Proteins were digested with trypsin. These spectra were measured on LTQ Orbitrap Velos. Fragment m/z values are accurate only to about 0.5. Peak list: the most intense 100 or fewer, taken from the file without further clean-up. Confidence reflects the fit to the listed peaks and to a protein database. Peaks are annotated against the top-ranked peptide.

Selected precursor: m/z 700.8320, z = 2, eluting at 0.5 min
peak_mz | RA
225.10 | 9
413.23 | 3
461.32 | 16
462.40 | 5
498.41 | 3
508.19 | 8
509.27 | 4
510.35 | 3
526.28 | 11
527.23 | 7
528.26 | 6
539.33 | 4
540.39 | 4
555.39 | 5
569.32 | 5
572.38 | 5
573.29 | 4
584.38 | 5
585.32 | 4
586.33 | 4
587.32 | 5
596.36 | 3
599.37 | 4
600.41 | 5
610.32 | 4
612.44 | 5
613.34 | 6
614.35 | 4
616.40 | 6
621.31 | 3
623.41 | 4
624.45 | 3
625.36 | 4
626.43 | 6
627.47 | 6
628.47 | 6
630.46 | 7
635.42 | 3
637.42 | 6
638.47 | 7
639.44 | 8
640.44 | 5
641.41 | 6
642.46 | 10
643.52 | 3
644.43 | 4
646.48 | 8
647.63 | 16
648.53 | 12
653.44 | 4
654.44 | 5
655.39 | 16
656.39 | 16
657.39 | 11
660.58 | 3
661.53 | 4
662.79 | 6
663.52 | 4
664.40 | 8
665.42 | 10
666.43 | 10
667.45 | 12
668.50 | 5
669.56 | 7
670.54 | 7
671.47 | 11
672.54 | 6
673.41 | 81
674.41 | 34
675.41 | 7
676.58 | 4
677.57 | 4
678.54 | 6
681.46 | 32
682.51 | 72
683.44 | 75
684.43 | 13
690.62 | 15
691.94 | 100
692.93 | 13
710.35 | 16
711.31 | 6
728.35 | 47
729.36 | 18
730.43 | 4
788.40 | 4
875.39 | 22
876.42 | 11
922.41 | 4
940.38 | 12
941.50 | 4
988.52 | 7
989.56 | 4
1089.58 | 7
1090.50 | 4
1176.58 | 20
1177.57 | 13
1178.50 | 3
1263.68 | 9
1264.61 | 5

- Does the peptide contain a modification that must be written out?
  No.

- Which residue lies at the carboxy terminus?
  Lysine (K)

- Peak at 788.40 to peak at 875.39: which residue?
  The gap amounts to 86.99; the matching residue is serine (S) at residue mass 87.03.

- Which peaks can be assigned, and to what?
  225.10	b2
413.23	b4
461.32	y4
462.40	y4 M+1
508.19	b5-H2O
526.28	b5
613.34	b6
655.39	y6-H2O
656.39	y6-NH3
673.41	y6
674.41	y6 M+1
691.94	precursor-H2O++
710.35	b7-H2O
711.31	b7-H2O M+1
728.35	b7
729.36	b7 M+1
788.40	y7
875.39	y8
876.42	y8 M+1
922.41	b9-H2O
940.38	b9
941.50	b9 M+1
988.52	y9
989.56	y9 M+1
1089.58	y10
1090.50	y10 M+1
1176.58	y11
1177.57	y11 M+1
1263.68	y12
1264.61	y12 M+1

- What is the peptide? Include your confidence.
  HSSTISDPDTNVK - 0.99

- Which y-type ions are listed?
  y4, y6, y7, y8, y9, y10, y11 and y12.

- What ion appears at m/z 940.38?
  That's b9 at m/z 940.38, in other words the first 9 residues (HSSTISDPD), charge 1+.

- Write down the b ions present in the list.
  b2, b4, b5, b6, b7 and b9.

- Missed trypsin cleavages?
  There are none.